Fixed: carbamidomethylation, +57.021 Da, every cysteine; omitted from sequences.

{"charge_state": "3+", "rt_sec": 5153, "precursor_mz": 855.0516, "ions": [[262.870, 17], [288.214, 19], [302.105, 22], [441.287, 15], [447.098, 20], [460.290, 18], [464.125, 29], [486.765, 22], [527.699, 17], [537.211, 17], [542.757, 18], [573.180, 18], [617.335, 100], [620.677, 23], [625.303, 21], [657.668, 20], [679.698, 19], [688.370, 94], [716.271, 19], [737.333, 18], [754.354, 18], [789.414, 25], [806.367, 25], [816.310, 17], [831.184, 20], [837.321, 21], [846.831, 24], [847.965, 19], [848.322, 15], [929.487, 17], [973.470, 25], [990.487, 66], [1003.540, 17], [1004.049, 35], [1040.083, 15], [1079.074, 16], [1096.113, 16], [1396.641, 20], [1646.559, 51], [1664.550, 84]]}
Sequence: DCMGVFTDAGLMFQSNTAGGTNIR, 90%
Precursor error: +1.1 ppm
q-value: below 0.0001
Order not fixed by the main ion series: D1-G4, V5-L11, M12-Q14, S15-N16, G19-R24
Identified fragments:
617.34: y6
688.37: y7
789.41: y8
990.49: y10
1396.64: y13
464.13: b4
973.47: y10-NH3

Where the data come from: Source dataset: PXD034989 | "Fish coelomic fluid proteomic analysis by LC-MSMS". The proteins underwent trypsin digestion. The spectra were recorded on timsTOF Pro.